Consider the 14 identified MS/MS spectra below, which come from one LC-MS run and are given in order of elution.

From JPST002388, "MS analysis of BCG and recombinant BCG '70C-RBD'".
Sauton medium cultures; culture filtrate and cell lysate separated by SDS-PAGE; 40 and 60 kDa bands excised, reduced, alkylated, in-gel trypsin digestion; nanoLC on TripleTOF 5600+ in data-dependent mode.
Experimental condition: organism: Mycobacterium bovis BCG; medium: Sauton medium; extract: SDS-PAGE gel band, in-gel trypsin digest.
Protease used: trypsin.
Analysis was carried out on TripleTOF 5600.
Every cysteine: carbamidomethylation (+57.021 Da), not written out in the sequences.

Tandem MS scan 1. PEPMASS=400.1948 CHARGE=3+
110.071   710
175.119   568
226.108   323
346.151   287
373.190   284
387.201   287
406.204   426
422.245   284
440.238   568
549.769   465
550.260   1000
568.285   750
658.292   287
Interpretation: VTGNCVQHQR (confidence 0.90)
Formula: C47H79N19O16S
Annotation: 110.071 is immonium H, 175.119 is y1, 440.238 is y3, 550.260 is y9++, 568.285 is y4

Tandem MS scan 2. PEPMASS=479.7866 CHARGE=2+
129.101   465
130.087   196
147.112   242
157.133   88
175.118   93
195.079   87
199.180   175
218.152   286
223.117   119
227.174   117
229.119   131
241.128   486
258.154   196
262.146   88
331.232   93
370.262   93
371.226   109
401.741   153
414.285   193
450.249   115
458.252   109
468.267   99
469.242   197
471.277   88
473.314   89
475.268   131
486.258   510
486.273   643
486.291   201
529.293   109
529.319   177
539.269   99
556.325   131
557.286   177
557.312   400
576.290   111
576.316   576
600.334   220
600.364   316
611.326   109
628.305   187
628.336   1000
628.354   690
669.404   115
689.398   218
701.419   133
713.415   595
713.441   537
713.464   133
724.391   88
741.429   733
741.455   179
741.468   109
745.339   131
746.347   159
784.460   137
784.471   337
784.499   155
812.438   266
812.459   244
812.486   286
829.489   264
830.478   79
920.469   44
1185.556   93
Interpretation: TRLDAALAK (confidence 0.99)
Formula: C41H75N13O13
Annotation: 129.101 is y1-H2O, 130.087 is y1-NH3, 147.112 is y1, 218.152 is y2, 241.128 is b2-NH3, 258.154 is b2, 331.232 is y3, 469.242 is b4-NH3, 471.277 is prec-NH3++, 473.314 is y5, 486.273 is b4, 557.312 is b5, 611.326 is b6-NH3, 628.336 is b6, 701.419 is y7, 724.391 is b7-NH3, 741.429 is b7, 784.471 is a8, 812.459 is b8

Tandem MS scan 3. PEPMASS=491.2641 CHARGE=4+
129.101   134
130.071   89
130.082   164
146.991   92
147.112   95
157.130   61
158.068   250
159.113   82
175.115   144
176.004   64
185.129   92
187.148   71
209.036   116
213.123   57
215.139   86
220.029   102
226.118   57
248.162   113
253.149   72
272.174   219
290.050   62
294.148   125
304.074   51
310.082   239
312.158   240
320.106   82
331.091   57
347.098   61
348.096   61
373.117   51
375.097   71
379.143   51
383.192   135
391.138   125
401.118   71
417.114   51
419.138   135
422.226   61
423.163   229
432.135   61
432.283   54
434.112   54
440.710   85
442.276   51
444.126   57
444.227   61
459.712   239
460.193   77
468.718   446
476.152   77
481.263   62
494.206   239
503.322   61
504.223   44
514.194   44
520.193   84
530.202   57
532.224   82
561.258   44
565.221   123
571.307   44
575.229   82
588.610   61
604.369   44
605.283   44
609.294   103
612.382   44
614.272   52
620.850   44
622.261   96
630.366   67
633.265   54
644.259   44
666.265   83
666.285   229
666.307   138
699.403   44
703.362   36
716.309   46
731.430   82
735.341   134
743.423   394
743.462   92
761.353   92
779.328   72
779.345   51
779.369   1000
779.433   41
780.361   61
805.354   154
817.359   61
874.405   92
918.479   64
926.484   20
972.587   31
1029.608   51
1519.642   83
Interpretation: AGHRPIVLAGGATGM[+15.9949]IGDPR (confidence 0.90)
Formula: C83H140N28O25S
Annotation: 272.174 is y2, 422.226 is b4, 444.227 is y4, 620.850 is b14-H2O++, 703.362 is b15++, 731.430 is b7, 761.353 is y7, 779.433 is b17-H2O++, 972.587 is b10, 1029.608 is b11

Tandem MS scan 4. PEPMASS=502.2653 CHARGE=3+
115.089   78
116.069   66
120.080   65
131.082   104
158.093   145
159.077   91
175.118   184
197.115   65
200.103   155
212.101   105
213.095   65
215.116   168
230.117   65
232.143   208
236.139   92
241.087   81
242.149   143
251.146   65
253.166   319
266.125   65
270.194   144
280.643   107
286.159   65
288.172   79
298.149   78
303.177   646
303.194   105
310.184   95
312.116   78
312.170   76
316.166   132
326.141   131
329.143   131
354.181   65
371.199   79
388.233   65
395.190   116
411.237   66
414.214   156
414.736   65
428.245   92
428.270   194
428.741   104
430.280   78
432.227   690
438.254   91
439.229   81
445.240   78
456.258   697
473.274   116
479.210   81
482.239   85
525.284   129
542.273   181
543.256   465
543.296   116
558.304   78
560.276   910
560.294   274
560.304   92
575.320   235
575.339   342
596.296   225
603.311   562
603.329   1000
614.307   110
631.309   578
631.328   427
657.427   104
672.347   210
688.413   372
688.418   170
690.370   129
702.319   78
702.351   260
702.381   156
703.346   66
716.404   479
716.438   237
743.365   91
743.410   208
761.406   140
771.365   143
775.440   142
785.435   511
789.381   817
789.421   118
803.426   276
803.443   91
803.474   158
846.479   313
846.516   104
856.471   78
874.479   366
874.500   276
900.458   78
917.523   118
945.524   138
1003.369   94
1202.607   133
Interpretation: LRGEFISAAQEAGR (confidence 0.99)
Formula: C64H105N21O21
Annotation: 120.080 is immonium F, 131.082 is int. SA-CO, 158.093 is y1-NH3, 159.077 is int. SA, 175.118 is y1, 200.103 is int. AQ, 215.116 is y2-NH3, 232.143 is y2, 253.166 is b2-NH3, 270.194 is b2, 280.643 is y5++, 303.177 is y3, 310.184 is b3-NH3, 316.166 is y6++, 329.143 is int. AQE, 395.190 is y8++, 414.214 is y4-H2O, 428.741 is b8-H2O++, 432.227 is y4, 438.254 is b4-H2O, 439.229 is b4-NH3, 456.258 is b4, 542.273 is y5-H2O, 543.256 is y5-NH3, 560.276 is y5, 603.329 is b5, 631.309 is y6, 688.413 is a6, 702.351 is y7, 716.404 is b6, 771.365 is y8-H2O, 785.435 is b7-H2O, 789.381 is y8, 803.443 is b7, 846.479 is a8, 856.471 is b8-H2O, 874.479 is b8, 917.523 is a9, 945.524 is b9, 1202.607 is b11

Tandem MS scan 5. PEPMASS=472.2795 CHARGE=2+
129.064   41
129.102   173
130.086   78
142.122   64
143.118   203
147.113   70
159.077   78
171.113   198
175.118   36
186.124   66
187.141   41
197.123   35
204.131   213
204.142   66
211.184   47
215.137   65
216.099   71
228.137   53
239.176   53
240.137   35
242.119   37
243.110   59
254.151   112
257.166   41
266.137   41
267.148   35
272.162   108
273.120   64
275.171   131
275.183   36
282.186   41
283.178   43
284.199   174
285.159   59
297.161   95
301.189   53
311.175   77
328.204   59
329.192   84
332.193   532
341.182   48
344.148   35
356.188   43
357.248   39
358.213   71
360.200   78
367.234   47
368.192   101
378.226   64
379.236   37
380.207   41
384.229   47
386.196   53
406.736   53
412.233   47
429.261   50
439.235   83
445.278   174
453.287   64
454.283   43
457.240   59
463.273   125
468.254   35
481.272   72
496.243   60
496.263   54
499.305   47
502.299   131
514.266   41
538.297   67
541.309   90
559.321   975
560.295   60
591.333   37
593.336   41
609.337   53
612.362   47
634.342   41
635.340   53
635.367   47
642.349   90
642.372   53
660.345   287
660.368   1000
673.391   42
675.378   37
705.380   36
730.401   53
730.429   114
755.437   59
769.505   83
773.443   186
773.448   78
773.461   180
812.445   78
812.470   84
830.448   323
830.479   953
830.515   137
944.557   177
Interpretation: IGLTGGIGAGK (confidence 0.99)
Formula: C41H74N12O13
Annotation: 129.064 is int. GA, 129.102 is y1-H2O, 130.086 is y1-NH3, 143.118 is a2, 147.113 is y1, 159.077 is int. TG, 171.113 is b2, 186.124 is y2-H2O, 216.099 is int. TGG, 254.151 is int. GLT-H2O, 272.162 is int. GLT, 275.171 is y3, 284.199 is b3, 332.193 is y4, 367.234 is b4-H2O, 378.226 is y9-H2O++, 406.736 is y10-H2O++, 445.278 is y5, 463.273 is prec-H2O++, 502.299 is y6, 559.321 is y7, 660.368 is y8, 755.437 is y9-H2O, 773.448 is y9, 812.470 is y10-H2O, 830.479 is y10

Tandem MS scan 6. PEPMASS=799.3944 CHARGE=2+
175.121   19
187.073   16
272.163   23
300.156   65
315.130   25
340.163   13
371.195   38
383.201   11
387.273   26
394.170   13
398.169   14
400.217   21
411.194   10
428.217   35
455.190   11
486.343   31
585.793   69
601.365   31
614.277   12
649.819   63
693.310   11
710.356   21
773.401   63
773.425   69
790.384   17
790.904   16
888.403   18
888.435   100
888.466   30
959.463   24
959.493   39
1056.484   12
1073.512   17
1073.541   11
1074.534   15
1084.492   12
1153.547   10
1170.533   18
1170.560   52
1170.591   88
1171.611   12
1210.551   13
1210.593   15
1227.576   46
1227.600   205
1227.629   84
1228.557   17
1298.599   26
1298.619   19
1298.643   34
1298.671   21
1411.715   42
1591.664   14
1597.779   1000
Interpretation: GEIAGPNADGDDVLVR (confidence 0.99)
Formula: C66H108N20O26
Annotation: 175.121 is y1, 187.073 is b2, 272.163 is a3, 300.156 is b3, 340.163 is int. AGPN, 371.195 is b4, 387.273 is y3, 398.169 is int. PNAD, 400.217 is a5, 428.217 is b5, 455.190 is int. PNADG, 486.343 is y4, 585.793 is y11++, 601.365 is y5, 649.819 is y13++, 693.310 is b8-NH3, 710.356 is b8, 773.425 is y7, 790.384 is prec-H2O++, 888.435 is y8, 959.493 is y9, 1056.484 is y10-NH3, 1073.512 is y10, 1153.547 is y11-NH3, 1170.560 is y11, 1210.551 is y12-NH3, 1227.600 is y12, 1298.643 is y13, 1411.715 is y14, 1597.779 is prec

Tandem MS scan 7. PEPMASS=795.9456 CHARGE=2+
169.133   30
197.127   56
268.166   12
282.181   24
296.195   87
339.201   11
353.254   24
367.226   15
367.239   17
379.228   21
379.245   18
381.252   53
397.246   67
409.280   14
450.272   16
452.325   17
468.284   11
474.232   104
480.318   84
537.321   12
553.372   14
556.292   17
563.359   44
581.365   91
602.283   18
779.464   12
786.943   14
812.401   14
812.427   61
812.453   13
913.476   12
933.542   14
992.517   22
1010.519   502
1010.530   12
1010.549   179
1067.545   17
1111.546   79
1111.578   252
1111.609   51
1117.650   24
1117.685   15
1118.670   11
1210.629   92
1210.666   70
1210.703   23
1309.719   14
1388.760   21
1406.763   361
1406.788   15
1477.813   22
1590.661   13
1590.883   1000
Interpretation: IAPVVTPTPLQPSDR (confidence 0.99)
Formula: C71H119N19O22
Annotation: 268.166 is int. APV, 282.181 is b3, 296.195 is int. PVV, 339.201 is int. PLQ, 353.254 is a4, 381.252 is b4, 397.246 is int. PVVT, 452.325 is a5, 474.232 is y4, 480.318 is b5, 553.372 is a6, 556.292 is y10++, 563.359 is b6-H2O, 581.365 is b6, 602.283 is y5, 779.464 is b8, 786.943 is prec-H2O++, 812.427 is y7, 913.476 is y8, 992.517 is y9-H2O, 1010.530 is y9, 1111.578 is y10, 1117.650 is b11, 1210.629 is y11, 1309.719 is y12, 1388.760 is y13-H2O, 1406.763 is y13, 1477.813 is y14, 1590.883 is prec

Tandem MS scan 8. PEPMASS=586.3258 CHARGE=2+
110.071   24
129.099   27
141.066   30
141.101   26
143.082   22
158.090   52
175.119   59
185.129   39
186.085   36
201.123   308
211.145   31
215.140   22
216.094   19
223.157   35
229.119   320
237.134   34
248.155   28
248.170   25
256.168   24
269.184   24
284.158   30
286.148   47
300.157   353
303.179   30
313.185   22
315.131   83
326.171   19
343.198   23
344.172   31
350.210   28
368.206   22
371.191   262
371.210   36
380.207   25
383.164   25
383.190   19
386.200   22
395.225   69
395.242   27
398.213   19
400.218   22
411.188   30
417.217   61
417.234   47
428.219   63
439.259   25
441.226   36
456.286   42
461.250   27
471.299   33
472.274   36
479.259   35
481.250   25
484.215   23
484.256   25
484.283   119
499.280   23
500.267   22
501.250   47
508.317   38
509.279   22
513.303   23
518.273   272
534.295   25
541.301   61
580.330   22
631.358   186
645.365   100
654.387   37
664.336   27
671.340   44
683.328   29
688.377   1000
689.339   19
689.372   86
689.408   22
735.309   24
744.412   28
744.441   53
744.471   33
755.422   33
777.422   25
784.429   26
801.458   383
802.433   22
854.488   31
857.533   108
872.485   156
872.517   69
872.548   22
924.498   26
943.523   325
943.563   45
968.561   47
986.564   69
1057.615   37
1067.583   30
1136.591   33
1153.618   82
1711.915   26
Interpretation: DIAALGITNQR (confidence 0.99)
Formula: C49H86N16O17
Annotation: 143.082 is int. AA, 158.090 is y1-NH3, 175.119 is y1, 185.129 is int. IA, 201.123 is a2, 215.140 is int. IT, 229.119 is b2, 256.168 is int. IAA, 286.148 is y2-NH3, 300.157 is b3, 303.179 is y2, 343.198 is a4, 371.191 is b4, 417.217 is y3, 456.286 is a5, 472.274 is y9++, 484.283 is b5, 500.267 is y4-H2O, 501.250 is y4-NH3, 513.303 is a6, 518.273 is y4, 541.301 is b6, 631.358 is y5, 654.387 is b7, 671.340 is y6-NH3, 688.377 is y6, 755.422 is b8, 784.429 is y7-NH3, 801.458 is y7, 854.488 is y8-H2O, 872.485 is y8, 943.523 is y9

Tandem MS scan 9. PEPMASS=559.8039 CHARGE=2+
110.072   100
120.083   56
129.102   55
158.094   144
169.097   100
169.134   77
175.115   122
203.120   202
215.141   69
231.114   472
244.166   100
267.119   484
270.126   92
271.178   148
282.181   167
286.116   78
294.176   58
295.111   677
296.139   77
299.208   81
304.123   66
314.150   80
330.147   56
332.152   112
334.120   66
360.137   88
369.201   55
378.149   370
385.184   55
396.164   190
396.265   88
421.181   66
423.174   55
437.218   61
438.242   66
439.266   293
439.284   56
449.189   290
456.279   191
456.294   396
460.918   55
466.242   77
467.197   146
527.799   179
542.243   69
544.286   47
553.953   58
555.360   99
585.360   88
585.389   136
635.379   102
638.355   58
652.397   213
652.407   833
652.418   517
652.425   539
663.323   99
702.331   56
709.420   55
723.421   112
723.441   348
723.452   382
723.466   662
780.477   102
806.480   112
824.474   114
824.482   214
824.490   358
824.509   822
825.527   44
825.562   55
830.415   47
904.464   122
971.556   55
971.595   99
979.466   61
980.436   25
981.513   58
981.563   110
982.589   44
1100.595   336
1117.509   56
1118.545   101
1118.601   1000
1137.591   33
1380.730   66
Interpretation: M[+15.9949]FTAPVPALR (confidence 0.99)
Formula: C51H83N13O13S
Annotation: 120.083 is immonium F, 158.094 is y1-NH3, 231.114 is b2-CH4SO, 267.119 is a2, 271.178 is y2-NH3, 282.181 is int. PAL, 295.111 is b2, 378.149 is b3-H2O, 396.164 is b3, 439.266 is y4-NH3, 449.189 is b4-H2O, 456.294 is y4, 467.197 is b4, 555.360 is y5, 635.379 is y6-NH3, 652.418 is y6, 663.323 is b6, 723.452 is y7, 806.480 is y8-H2O, 824.490 is y8, 971.556 is y9, 1118.601 is prec

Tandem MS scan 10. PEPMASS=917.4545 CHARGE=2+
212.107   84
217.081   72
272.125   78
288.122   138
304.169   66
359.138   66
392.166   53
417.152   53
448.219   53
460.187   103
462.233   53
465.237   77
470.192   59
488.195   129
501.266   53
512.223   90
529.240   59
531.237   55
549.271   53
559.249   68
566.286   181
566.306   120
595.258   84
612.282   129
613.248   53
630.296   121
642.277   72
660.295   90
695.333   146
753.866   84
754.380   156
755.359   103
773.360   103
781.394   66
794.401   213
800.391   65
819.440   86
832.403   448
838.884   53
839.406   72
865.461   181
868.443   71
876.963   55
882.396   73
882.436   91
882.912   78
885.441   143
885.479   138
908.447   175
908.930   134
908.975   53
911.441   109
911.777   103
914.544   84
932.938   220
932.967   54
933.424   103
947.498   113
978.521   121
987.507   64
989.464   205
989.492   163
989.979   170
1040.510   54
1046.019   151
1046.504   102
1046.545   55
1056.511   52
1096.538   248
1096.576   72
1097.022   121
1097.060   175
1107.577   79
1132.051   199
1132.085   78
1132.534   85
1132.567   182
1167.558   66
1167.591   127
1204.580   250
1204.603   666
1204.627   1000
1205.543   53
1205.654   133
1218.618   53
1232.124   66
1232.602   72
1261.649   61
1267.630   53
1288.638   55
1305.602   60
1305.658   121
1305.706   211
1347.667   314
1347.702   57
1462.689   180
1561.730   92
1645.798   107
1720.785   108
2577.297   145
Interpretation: LGPNM[+15.9949]TPELAVEYVER (confidence 0.99)
Formula: C80H128N20O27S
Annotation: 359.138 is int. PNM[+15.9949], 460.187 is int. PNM[+15.9949]T, 512.223 is b5-NH3, 529.240 is b5, 549.271 is y4-NH3, 566.286 is y4, 612.282 is b6-H2O, 630.296 is b6, 695.333 is y5, 794.401 is y6, 832.403 is y14++, 908.447 is prec-H2O++, 908.930 is prec-NH3++, 978.521 is y8, 1040.510 is b10, 1107.577 is y9, 1204.627 is y10, 1288.638 is y11-NH3, 1305.658 is y11, 1645.798 is y14-H2O

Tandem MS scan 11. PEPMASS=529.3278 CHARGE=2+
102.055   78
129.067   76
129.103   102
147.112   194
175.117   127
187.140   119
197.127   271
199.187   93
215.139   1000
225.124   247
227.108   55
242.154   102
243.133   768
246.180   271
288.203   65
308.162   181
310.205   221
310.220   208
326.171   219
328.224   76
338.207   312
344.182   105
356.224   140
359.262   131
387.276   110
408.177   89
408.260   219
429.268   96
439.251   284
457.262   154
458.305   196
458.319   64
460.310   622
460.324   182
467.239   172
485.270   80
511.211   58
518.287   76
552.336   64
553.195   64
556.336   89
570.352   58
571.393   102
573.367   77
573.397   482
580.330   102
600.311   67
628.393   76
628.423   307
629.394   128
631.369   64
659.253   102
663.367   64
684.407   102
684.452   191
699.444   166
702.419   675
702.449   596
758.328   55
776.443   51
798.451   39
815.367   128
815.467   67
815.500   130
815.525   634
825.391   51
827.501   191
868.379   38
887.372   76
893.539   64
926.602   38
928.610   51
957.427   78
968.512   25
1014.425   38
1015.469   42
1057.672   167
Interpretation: ELIEITLVK (confidence 0.99)
Formula: C49H88N10O15
Annotation: 102.055 is a1, 129.103 is y1-H2O, 147.112 is y1, 215.139 is a2, 225.124 is b2-H2O, 243.133 is b2, 246.180 is y2, 326.171 is int. EIT-H2O, 328.224 is a3, 338.207 is b3-H2O, 344.182 is int. EIT, 356.224 is b3, 359.262 is y3, 408.260 is y7++, 457.262 is a4, 460.310 is y4, 485.270 is b4, 573.397 is y5, 580.330 is b5-H2O, 702.449 is y6, 815.525 is y7, 893.539 is b8-H2O, 928.610 is y8

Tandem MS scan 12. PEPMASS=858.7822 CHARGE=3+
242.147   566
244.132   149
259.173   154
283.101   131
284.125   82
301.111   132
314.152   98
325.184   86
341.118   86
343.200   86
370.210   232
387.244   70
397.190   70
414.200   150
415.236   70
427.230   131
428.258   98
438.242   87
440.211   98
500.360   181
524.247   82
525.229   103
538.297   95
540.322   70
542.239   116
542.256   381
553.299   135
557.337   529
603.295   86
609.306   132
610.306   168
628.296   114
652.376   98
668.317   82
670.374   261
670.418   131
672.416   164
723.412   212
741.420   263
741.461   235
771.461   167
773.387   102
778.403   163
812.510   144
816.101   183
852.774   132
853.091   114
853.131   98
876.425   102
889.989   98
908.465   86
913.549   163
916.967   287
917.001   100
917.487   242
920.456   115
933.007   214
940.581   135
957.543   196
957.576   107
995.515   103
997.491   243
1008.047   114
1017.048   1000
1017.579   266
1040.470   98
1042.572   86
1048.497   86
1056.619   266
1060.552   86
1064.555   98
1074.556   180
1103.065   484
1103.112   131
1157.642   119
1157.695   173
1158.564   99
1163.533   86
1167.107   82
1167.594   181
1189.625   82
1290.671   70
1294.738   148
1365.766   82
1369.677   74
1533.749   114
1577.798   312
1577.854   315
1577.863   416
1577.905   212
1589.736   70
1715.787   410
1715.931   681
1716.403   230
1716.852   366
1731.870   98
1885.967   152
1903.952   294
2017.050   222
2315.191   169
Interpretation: GALQGDPASSLPDAHTVWVGDVLIR (confidence 0.99)
Formula: C114H180N32O36
Annotation: 242.147 is b3, 284.125 is int. DPA, 370.210 is b4, 414.200 is int. LQGD, 427.230 is b5, 500.360 is y4, 524.247 is b6-H2O, 525.229 is b6-NH3, 542.256 is b6, 553.299 is int. PASSLP, 672.416 is y6, 771.461 is y7, 778.403 is y22+++, 816.101 is y23+++, 852.774 is prec-H2O+++, 853.091 is prec-NH3+++, 933.007 is y17++, 957.543 is y8, 997.491 is b11, 1008.047 is y19-H2O++, 1017.048 is y19++, 1056.619 is y9, 1074.556 is y20++, 1103.065 is y21++, 1158.564 is y22-NH3++, 1167.107 is y22++, 1294.738 is y11, 1365.766 is y12, 1577.854 is y14, 2315.191 is y22-H2O

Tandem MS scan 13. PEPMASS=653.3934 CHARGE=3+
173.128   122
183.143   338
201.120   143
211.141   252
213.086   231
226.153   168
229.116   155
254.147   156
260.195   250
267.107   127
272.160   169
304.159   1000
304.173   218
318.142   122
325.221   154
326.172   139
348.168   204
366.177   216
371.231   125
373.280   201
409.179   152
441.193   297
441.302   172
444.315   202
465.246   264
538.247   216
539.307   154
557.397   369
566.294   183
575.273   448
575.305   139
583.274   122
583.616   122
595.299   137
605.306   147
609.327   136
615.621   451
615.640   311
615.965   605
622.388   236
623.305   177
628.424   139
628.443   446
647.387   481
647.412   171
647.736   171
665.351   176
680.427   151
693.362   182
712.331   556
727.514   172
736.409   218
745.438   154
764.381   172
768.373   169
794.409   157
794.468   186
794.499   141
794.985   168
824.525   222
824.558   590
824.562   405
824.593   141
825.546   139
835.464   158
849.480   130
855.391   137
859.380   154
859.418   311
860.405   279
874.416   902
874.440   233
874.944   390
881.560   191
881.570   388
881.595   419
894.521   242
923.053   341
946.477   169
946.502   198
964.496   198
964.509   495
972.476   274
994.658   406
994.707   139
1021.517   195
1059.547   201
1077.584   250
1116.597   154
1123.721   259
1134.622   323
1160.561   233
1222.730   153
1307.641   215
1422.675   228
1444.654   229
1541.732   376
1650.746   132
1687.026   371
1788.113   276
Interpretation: LGTVVEHVELGPVALALLK (confidence 0.99)
Formula: C91H156N22O25
Annotation: 254.147 is b3-H2O, 260.195 is y2, 272.160 is b3, 348.168 is int. VEH-H2O, 366.177 is int. VEH, 371.231 is b4, 373.280 is y3, 441.302 is y9++, 444.315 is y4, 465.246 is int. VVEH, 539.307 is b10++, 557.397 is y5, 628.443 is y6, 647.387 is prec-H2O+++, 680.427 is y13++, 727.514 is y7, 736.409 is b7, 794.468 is y15++, 824.562 is y8, 835.464 is b8, 881.570 is y9, 894.521 is y17++, 923.053 is y18++, 946.502 is b9-H2O, 964.509 is b9, 994.658 is y10, 1077.584 is b10, 1116.597 is b11-H2O, 1123.721 is y11, 1134.622 is b11, 1687.026 is y16

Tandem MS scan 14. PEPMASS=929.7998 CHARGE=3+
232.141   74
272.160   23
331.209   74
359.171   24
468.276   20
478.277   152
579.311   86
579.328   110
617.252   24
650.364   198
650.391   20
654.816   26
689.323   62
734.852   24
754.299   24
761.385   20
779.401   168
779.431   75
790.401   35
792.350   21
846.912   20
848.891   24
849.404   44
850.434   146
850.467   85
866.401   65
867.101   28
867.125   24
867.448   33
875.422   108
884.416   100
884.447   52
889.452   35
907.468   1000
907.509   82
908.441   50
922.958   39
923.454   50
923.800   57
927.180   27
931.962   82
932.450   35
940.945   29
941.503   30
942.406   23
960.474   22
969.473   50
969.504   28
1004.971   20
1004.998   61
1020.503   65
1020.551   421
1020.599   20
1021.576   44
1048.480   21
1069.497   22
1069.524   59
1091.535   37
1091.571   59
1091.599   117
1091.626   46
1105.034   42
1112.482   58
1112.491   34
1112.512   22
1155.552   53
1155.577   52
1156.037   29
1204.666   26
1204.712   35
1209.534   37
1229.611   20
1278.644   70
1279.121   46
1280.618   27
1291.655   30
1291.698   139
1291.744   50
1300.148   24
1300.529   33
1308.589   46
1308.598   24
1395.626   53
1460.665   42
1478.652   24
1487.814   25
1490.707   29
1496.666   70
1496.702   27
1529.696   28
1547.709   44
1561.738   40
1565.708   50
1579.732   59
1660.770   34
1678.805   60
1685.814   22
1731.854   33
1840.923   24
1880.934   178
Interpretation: STPM[+15.9949]GSLDHPFNPVSLALGAEATFVGR (confidence 0.99)
Formula: C123H191N33O39S
Annotation: 232.141 is y2, 272.160 is int. SLA, 331.209 is y3, 359.171 is int. PFN, 478.277 is y4, 579.328 is y5, 650.364 is y6, 761.385 is y7-H2O, 779.401 is y7, 792.350 is b15++, 848.891 is b16++, 850.434 is y8, 867.101 is y25+++, 875.422 is b17-H2O++, 884.416 is b17++, 889.452 is y9-H2O, 907.468 is y9, 923.800 is prec-H2O+++, 931.962 is b18-H2O++, 932.450 is b18-NH3++, 942.406 is b9, 960.474 is b19-H2O++, 969.473 is b19++, 1004.998 is b20++, 1020.551 is y10, 1069.524 is b21++, 1091.571 is y11, 1105.034 is b22++, 1155.552 is b23++, 1204.666 is y12, 1278.644 is b25++, 1291.655 is y25-NH3++, 1291.698 is y13, 1300.148 is y25++, 1478.652 is b14-H2O, 1487.814 is y15, 1496.666 is b14, 1565.708 is b15-H2O, 1678.805 is b16-H2O, 1880.934 is b18